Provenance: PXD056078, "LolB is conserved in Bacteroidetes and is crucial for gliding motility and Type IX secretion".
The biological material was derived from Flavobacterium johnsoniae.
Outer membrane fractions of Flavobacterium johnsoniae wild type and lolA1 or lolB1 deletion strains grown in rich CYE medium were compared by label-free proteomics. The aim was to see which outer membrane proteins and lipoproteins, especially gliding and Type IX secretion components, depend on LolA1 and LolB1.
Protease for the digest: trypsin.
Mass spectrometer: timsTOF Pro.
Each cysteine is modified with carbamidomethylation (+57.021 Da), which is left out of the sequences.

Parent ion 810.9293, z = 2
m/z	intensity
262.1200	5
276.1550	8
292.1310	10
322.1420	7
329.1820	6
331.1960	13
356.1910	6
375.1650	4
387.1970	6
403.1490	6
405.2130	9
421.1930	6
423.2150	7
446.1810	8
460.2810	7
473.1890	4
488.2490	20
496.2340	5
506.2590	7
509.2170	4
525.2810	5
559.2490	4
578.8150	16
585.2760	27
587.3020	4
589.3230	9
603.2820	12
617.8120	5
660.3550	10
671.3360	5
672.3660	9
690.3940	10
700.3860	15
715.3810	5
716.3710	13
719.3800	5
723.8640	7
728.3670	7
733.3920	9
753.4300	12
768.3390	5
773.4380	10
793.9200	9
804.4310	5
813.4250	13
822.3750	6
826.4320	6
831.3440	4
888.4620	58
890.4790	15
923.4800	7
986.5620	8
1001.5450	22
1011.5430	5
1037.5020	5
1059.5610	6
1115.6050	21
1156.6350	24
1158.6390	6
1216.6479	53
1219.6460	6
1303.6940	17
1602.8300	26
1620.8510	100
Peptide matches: {"FGSITNIDIAEALEK": 0.99}
Modified residues: none | Molecular formula: C72H117N17O25 | Calculated monoisotopic mass: 1619.8407 Da | Precursor mass error: +2.1 ppm | Backbone bonds with an ion: 10 of 14 | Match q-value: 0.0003 | Protein match: Large ribosomal subunit protein bL9 (rplI, A5FE75) | Observed mass: 1619.844 Da | Cleavage: one end was not made by the enzyme
Peak identities: y2 276.1550 | b3 292.1310 | internal ITN 329.1820 | b4-H2O 387.1970 | b4 405.2130 | y4 460.2810 | b5-H2O 488.2490 | b5 506.2590 | y5 589.3230 | b6-NH3 603.2820 | y6 660.3550 | b7-H2O 715.3810 | b7-NH3 716.3710 | b7 733.3920 | y7 773.4380 | y8 888.4620 | y9 1001.5450 | y10 1115.6050 | y11 1216.6479 | parent 1620.8510